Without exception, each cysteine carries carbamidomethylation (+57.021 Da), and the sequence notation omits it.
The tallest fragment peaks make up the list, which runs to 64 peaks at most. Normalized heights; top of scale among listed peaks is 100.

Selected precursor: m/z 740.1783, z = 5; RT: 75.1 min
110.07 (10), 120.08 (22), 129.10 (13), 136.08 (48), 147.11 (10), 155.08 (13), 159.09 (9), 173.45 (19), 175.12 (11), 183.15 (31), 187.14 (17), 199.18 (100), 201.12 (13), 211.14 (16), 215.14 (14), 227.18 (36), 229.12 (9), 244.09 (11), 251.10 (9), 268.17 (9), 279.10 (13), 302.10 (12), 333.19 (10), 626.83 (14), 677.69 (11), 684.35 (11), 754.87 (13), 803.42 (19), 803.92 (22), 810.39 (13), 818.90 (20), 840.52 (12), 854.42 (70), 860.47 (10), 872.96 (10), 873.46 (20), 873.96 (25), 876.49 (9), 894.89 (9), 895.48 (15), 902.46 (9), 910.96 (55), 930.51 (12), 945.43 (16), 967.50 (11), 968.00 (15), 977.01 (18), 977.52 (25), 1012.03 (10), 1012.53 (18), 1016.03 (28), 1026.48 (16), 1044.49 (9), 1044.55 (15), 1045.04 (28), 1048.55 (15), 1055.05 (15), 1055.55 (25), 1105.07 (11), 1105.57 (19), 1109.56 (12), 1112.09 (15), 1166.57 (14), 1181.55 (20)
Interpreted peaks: y1 (147.11) | y2 (333.19) | y7 (945.43) | y8 (1044.49) | y9 (1181.55) | y12^2 (754.87) | y13^2 (818.90) | y14^2 (854.42) | y15^2 (910.96) | y16^2 (967.50) | y17^2 (1016.03) | y17^3 (677.69) | y18^2 (1044.55) | y20^2 (1166.57) | b2 (227.18) | b12^2 (626.83) | y1-H2O (129.10) | y8-H2O (1026.48) | y13-NH3^2 (810.39) | a2 (199.18) | internal GP (155.08) | internal PI-CO (183.15) | internal LD-CO (201.12) | internal PI (211.14) | internal LD (229.12) | internal QD (244.09) | internal GPI (268.17) | internal DEG (302.10) | imm(H) (110.07) | imm(F) (120.08) | imm(W) (159.09) | y16^2 isotope (968.00) | y18^2 isotope (1045.04)
ID: IIGATAHFVNNNLDEGPIIAQDVIHVNHEMTWK
Confidence in the match: 90%
Mods: none
Precursor error: +0.9 ppm
Cleavages seen: 15 of 32
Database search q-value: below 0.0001
Protein: Formyltetrahydrofolate deformylase (purU, A0AA86E007)
Protein positions: 212-244
Observed mass: 3695.855 Da
Order taken from the database: G3-N12, D14-E15, D22-I24, N27-T31

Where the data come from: The study covers Sulfurospirillum multivorans and Sulfurospirillum cavolei NBRC 109482. Experimental condition: material: cells; extract: crude extract, short SDS gel cleanup. The peptides result from digestion with trypsin. Setup: Orbitrap Fusion, HCD.